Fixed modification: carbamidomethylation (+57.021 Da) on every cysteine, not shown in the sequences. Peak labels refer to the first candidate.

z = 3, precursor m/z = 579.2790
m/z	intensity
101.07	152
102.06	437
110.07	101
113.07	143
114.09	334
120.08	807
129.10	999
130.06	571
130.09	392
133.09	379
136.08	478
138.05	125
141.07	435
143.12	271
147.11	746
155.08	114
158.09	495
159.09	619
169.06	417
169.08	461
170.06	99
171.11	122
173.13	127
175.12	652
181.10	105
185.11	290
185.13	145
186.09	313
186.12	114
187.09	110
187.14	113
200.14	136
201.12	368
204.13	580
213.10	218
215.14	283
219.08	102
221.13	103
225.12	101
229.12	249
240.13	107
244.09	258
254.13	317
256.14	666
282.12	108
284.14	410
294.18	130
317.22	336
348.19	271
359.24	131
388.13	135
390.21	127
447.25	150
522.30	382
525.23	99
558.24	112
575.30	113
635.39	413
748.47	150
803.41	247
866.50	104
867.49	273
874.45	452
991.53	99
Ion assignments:
129.10 y1-18
147.11 y1
159.09 imm W
874.45 y8
102.06 imm E
130.09 y1-17
348.19 y3
803.41 y7
101.07 imm Q
447.25 y4
155.08 b2-64
219.08 b2
Top hit: AM[Oxidation]ASVAWEADQIVNSK - 90%
PTMs: oxidation on M2
Elemental formula: C74H118N20O26S
Theoretical neutral mass: 1734.8247 Da
Explained intensity: 25%
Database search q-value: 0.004
Precursor neutral mass: 1734.815 Da
Residues whose order the peaks leave open: A1-M2, A3-E8, D10-I12, N14-S15

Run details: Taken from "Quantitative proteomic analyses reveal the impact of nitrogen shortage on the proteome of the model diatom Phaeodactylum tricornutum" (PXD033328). The sample was taken from Phaeodactylum tricornutum. Conditions of this sample: strain: Pt1 CCMP2561; material: cells; time: 7 days. Cleavage enzyme: trypsin. For these measurements the instrument was Q Exactive HF and fragmentation was done by HCD.